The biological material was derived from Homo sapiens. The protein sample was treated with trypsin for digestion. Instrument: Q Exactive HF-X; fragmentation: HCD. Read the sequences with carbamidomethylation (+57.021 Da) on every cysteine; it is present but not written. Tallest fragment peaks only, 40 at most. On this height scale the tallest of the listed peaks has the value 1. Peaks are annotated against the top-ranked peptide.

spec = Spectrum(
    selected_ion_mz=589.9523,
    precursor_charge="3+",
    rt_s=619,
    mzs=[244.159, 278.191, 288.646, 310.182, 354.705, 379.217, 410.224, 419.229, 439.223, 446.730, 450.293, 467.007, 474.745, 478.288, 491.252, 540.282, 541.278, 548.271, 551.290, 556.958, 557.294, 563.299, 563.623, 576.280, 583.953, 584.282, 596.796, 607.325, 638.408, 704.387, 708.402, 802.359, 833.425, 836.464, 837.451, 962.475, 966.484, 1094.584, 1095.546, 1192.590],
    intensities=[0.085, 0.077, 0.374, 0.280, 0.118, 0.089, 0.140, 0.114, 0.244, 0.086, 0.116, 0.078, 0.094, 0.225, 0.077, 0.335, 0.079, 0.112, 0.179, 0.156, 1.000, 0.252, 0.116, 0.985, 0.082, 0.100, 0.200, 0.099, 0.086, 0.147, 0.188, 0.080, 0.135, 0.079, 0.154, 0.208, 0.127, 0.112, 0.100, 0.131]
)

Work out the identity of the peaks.
310.182 y2 +ER[Label:13C(6)]; 439.223 y3 +E; 576.280 y4 +H; 288.646 y4++; 708.402 y5 +K[Label:2H(4)]; 354.705 y5++; 837.451 y6 +E; 419.229 y6++; 966.484 y7 +E; 1095.546 y8 +E; 548.271 y8++; 1192.590 y9 +P; 802.359 b6; 596.796 b9++ +EEK[Label:2H(4)]; 410.224 y6-H2O++; 474.745 y7-H2O++; 379.217 b3-H3PO4; 478.288 b4-H3PO4; 704.387 b6-H3PO4; 833.425 b7-H3PO4; 962.475 b8-H3PO4; 1094.584 b9-H3PO4; 557.294 p-H3PO4+++; 583.953 p-H2O+++; 584.282 p-NH3+++

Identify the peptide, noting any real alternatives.
1. R[Label:13C(6)]S[Phospho]FVPEEEK[Label:2H(4)]HEER[Label:13C(6)] - very high, 99%

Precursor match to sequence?
The mass error is +1.2 ppm, as the calculated m/z is 589.9516.

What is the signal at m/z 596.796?
The peak at m/z 596.796 is assigned to b9++, which represents the first 9 residues (RSFVPEEEK), charge 2+.

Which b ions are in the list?
b6 and b9.